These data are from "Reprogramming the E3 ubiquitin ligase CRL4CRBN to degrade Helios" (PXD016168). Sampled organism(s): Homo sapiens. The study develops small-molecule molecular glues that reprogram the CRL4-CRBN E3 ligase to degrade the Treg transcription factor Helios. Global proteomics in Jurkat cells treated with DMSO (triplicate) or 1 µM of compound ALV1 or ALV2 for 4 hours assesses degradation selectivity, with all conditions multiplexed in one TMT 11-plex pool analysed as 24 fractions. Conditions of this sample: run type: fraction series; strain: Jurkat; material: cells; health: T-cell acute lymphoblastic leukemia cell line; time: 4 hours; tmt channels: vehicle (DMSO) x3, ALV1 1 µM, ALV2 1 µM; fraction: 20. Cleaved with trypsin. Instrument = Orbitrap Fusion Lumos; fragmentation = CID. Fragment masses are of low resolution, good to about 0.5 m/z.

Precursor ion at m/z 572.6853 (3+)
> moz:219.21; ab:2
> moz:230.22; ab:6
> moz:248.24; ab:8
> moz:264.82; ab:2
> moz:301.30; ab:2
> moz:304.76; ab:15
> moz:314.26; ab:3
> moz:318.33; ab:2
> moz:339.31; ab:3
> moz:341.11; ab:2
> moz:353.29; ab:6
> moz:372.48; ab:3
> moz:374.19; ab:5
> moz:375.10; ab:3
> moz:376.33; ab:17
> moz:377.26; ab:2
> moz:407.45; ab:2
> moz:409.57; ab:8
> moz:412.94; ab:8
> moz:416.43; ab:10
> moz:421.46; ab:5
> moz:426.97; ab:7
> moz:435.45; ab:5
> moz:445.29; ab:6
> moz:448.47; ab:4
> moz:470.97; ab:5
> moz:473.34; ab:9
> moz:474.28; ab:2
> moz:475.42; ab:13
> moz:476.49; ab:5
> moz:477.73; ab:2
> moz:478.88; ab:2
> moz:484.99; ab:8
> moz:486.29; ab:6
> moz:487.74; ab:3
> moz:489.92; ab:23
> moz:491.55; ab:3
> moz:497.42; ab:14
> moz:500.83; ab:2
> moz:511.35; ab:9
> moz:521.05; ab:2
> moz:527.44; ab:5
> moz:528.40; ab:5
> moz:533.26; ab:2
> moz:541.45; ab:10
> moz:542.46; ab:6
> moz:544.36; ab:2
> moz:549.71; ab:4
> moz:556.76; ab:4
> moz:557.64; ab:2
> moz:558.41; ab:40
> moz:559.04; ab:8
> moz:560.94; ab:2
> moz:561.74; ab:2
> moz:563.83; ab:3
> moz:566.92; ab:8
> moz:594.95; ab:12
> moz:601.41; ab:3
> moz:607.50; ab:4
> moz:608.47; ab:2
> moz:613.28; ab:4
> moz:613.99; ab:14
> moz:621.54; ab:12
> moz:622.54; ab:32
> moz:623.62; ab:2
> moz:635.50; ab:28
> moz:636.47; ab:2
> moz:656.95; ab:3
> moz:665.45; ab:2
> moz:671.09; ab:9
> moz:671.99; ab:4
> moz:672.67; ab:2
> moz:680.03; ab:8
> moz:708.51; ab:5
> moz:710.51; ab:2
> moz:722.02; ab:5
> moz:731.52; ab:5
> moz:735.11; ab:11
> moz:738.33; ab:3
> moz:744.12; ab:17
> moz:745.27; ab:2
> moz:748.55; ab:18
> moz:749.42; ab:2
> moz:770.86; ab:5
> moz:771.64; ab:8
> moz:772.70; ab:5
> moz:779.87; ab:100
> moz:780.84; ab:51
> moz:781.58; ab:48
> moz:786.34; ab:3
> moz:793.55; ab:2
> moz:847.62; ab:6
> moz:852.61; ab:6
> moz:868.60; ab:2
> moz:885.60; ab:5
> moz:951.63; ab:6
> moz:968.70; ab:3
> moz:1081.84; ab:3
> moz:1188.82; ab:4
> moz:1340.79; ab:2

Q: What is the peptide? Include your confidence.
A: (tmt)-AARPPFVIC(cam)VK(tmt) (prob. 99%)

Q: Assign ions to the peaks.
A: 301.30 (b1), 372.48 (b2), 376.33 (y1), 377.26 (y1 isotope), 435.45 (b6++), 475.42 (y2), 476.49 (y2 isotope), 484.99 (b7++), 511.35 (b3-NH3), 541.45 (b8++), 566.92 (precursor-H2O+++), 594.95 (y8++), 607.50 (b4-H2O), 608.47 (b4-H2O isotope), 621.54 (b9++), 635.50 (y3), 636.47 (y3 isotope), 671.09 (b10++), 708.51 (y10++), 731.52 (y4-NH3), 748.55 (y4), 749.42 (y4 isotope), 847.62 (y5), 968.70 (b7), 1081.84 (b8), 1188.82 (y8), 1340.79 (b10)